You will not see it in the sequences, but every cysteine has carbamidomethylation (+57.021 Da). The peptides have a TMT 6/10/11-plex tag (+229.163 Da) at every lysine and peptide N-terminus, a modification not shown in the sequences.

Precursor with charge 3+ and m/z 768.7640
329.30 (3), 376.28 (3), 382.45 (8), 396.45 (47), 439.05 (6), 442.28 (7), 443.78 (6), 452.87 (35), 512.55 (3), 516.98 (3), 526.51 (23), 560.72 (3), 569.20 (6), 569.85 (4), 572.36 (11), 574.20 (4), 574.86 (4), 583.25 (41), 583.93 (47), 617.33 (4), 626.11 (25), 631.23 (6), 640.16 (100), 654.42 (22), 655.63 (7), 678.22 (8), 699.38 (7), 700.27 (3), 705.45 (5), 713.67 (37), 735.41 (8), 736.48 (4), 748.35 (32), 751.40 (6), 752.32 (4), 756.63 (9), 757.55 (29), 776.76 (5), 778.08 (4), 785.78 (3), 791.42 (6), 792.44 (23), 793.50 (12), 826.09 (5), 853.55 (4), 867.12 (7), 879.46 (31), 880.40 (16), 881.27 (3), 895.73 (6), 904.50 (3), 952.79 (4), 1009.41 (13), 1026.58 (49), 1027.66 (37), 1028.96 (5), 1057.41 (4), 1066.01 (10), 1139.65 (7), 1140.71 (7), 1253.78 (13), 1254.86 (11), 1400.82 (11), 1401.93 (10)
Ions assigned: 572.36: y5 | 735.41: y6 +Y | 792.44: y7 +G | 879.46: y8 +S | 1026.58: y9 +F | 1139.65: y10 +I | 1253.78: y11 +N | 1400.82: y12 +F | 757.55: y13^2 +L | 826.09: y14^2 +H | 329.30: b1 +V | 442.28: b2 +I | 654.42: b4 +PD | 791.42: b5 +H | 396.45: b5^2 | 904.50: b6 +L | 452.87: b6^2 | 526.51: b7^2 +F | 583.25: b8^2 +N | 640.16: b9^2 +I | 713.67: b10^2 +F | 867.12: b13^2 +SGY | 895.73: b14^2 +G | 1009.41: b16^2 +NI | 1066.01: b17^2 +I | 736.48: y6+i | 793.50: y7+i | 880.40: y8+i | 1027.66: y9+i | 1254.86: y11+i | 1401.93: y12+i
Interpretation: VIPDHLFNIFSGYGNIIR (0.99)
Modified residues: only the fixed ones; Formula: C106[13C]4H167N26[15N]O27; Species: Paratrimastix pyriformis; Neutral mass: 2303.270 Da

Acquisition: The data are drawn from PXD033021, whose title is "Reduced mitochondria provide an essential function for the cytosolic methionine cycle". Organism of origin: Paratrimastix pyriformis. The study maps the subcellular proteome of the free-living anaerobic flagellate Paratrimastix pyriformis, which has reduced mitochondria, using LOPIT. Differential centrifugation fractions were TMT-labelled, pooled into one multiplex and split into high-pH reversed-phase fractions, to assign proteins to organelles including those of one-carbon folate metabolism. Recorded for this sample: material: cells; tmt channels: differential centrifugation subcellular fractions (LOPIT). Digestion was done with trypsin. Tandem mass spectra were obtained on Orbitrap Fusion by means of CID fragmentation. The fragment scans are low resolution (about ±0.5 m/z).